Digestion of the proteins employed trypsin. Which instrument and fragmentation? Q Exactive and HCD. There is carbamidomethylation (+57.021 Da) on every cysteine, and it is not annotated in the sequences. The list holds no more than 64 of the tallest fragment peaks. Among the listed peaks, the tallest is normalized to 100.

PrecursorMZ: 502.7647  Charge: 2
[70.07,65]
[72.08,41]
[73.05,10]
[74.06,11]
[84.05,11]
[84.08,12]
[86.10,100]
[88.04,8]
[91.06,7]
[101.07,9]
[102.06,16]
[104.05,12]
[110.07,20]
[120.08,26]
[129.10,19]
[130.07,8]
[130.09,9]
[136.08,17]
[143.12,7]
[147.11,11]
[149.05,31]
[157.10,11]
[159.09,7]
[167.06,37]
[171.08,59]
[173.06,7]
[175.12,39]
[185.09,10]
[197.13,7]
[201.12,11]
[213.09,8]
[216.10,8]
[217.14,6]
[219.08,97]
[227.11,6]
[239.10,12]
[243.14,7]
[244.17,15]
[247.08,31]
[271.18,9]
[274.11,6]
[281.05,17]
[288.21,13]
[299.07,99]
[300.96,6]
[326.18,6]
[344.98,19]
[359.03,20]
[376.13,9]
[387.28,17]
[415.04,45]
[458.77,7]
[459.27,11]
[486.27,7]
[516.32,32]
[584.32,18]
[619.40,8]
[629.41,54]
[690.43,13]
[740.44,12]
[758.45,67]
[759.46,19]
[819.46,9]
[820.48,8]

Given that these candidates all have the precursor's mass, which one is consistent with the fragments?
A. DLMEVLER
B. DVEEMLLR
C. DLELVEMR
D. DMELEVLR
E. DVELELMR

DMELEVLR, labeled D. b and y ion matches: 2 for A, 2 for B, 1 for C, 7 for D and 1 for E.

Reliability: firm
Ion assignments: 72.08 -> immonium V, 84.05 -> immonium E-H2O, 86.10 -> immonium L/I, 88.04 -> a1, 102.06 -> immonium E, 104.05 -> immonium M, 175.12 -> y1, 219.08 -> a2, 247.08 -> b2, 271.18 -> y2-NH3, 288.21 -> y2, 376.13 -> b3, 387.28 -> y3, 516.32 -> y4, 629.41 -> y5, 740.44 -> y6-H2O, 758.45 -> y6